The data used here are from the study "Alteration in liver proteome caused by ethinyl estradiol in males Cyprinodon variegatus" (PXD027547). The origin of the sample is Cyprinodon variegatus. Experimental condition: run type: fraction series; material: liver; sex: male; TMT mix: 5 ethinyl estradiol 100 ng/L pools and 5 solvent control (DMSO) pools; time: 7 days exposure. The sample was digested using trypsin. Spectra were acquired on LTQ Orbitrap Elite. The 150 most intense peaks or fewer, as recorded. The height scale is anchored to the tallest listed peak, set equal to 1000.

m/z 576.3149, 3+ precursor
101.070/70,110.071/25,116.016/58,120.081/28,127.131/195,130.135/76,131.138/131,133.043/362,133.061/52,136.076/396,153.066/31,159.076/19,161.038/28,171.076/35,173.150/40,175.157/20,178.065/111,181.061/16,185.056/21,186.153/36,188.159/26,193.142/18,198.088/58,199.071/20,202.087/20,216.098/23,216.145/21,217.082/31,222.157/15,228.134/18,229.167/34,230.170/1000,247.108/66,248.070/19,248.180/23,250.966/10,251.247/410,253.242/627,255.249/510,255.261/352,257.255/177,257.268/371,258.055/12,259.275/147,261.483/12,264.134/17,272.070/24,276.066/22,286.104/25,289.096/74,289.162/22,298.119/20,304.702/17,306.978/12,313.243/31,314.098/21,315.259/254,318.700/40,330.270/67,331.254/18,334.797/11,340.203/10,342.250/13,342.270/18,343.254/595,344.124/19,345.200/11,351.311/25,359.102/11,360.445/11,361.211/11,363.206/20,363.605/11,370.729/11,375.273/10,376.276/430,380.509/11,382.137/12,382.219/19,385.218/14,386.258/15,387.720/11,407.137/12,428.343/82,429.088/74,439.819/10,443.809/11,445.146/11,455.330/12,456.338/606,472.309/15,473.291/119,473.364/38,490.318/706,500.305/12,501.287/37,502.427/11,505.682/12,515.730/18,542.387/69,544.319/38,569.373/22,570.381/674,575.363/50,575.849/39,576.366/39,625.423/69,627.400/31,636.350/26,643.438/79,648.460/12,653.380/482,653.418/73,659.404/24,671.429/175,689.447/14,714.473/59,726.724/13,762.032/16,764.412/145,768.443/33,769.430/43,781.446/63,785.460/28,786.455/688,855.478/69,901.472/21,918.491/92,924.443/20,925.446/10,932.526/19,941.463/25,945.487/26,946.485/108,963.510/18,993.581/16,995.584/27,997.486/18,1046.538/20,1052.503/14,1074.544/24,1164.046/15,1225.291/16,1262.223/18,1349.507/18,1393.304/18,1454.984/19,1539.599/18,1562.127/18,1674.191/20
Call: (tmt)-LLNTDC(cam)QYNK(tmt), 99%
Modified residues: a TMT 6/10/11-plex tag on the N-terminus, carbamidomethylation on C6 and a TMT 6/10/11-plex tag on K10
Bond coverage: 9 of 9
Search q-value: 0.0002
Source protein: Methylsterol monooxygenase 1 (A0A3Q2CQU7)
Protein positions: 284-293
Organism: Cyprinodon variegatus
Measured neutral mass: 1725.923 Da
Order not fixed by the main ion series: none
Fragment annotation:
230.170,whole tag
490.318,y2
786.455,b5
570.381,b3
456.338,b2
343.254,b1
653.380,y3
376.276,y1
136.076,Y immonium
133.043,C(cam) immonium
315.259,a1
127.131,reporter ion
671.429,b4
764.412,y4-NH3
131.138,reporter ion
473.291,y2-NH3
946.485,b6
918.491,a6
428.343,a2
643.438,a4
130.135,reporter ion
289.096,internal-C(cam)Q
653.418,b4-H2O
101.070,Q immonium
542.387,a3
781.446,y4
198.088,internal-NT-H2O
769.430,b5-NH3
768.443,b5-H2O
217.082,internal-TD
636.350,y3-NH3
941.463,y5
1074.544,b7
216.098,internal-NT
276.066,internal-DC(cam)
924.443,y5-NH3
199.071,internal-TD-H2O
248.070,internal-DC(cam)-CO
228.134,internal-LN
472.309,y2-H2O
925.446,y5-NH3 iso1